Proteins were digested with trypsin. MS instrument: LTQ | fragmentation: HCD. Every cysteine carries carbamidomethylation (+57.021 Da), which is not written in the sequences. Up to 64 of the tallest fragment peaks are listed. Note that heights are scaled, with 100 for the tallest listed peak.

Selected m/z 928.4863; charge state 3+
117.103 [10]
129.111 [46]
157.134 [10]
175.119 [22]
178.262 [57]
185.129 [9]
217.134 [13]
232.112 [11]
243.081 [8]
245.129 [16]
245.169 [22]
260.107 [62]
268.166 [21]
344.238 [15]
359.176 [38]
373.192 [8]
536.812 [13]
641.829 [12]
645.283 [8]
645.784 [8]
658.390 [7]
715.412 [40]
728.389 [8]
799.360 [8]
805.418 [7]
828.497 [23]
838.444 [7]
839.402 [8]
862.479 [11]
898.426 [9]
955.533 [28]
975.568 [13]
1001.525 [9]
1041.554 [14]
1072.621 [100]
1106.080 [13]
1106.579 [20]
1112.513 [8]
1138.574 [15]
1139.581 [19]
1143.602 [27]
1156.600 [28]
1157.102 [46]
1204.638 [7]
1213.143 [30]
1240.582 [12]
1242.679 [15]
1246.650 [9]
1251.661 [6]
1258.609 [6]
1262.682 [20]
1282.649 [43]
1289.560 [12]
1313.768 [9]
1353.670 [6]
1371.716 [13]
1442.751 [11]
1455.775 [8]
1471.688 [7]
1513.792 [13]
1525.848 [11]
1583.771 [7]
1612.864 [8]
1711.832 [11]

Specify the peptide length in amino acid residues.
Residues: 25.

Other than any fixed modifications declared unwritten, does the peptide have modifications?
The answer is no.

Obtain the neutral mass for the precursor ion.
Result 2782.437 Da; calc: (m/z − 1.00728) × 3.

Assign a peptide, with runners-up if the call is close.
VCVLTEGDIRDPDLQPFIGGLAIER (99%)

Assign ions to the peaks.
157.134 int. LA-CO
175.119 y1
185.129 int. LA
217.134 int. PF-CO
232.112 a2
245.129 int. PF
260.107 b2
359.176 b3
373.192 int. CVL
536.812 y10^2
658.390 y6
715.412 y7
828.497 y8
955.533 y17^2
975.568 y9
1041.554 y19^2
1072.621 y10
1106.080 y20^2
1106.579 y20^2 isotope
1139.581 b21-H2O^2
1156.600 y21^2
1157.102 y21^2 isotope
1204.638 y22-NH3^2
1213.143 y22^2
1258.609 b11
1262.682 y23^2
1313.768 y12
1525.848 y14
1583.771 b14
1711.832 b15

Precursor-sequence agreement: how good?
The expected m/z is 928.4847, making the error +1.7 ppm.

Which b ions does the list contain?
b2, b3, b11, b14 and b15.

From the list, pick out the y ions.
y1, y6, y7, y8, y9, y10, y12, y14, y17, y19, y20, y21, y22 and y23.